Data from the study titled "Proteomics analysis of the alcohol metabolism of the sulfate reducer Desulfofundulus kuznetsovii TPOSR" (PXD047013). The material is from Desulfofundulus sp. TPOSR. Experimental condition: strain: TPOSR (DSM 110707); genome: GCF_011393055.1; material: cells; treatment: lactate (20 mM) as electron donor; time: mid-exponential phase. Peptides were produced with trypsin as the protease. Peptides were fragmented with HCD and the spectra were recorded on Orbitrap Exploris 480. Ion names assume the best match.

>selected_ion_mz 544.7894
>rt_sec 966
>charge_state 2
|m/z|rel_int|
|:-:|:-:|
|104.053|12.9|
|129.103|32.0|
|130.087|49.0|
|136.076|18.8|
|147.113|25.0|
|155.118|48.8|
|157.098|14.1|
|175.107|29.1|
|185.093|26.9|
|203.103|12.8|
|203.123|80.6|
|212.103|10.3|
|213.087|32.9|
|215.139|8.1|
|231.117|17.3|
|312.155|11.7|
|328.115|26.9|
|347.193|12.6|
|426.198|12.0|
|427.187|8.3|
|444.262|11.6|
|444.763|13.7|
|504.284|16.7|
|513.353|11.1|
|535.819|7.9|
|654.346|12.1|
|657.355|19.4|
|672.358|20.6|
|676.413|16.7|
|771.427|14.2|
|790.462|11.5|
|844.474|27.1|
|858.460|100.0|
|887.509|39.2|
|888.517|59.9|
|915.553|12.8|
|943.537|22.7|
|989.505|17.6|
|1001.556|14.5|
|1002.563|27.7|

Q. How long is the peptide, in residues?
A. 10 residues.

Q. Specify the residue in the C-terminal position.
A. It is lysine (K).

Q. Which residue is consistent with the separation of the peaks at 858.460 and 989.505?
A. The difference is 131.045, which corresponds to methionine (M), residue mass 131.040.

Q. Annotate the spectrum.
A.
147.113 y1
347.193 y3
672.358 y6
771.427 y7
858.460 y8
989.505 y9
231.117 b2
129.103 y1-H2O
130.087 y1-NH3
654.346 y6-H2O
203.123 a2
104.053 imm(M)

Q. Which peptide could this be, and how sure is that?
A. VMSVEPVAEK (almost certain)

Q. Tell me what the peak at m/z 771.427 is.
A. The peak at m/z 771.427 belongs to y7, i.e. the last 7 residues (VEPVAEK), charge 1+.

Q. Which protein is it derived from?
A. Transketolase (SAMN02745219_00565, A0A1M6C1U9, Desulfofundulus thermosubterraneus), residues 190 to 199.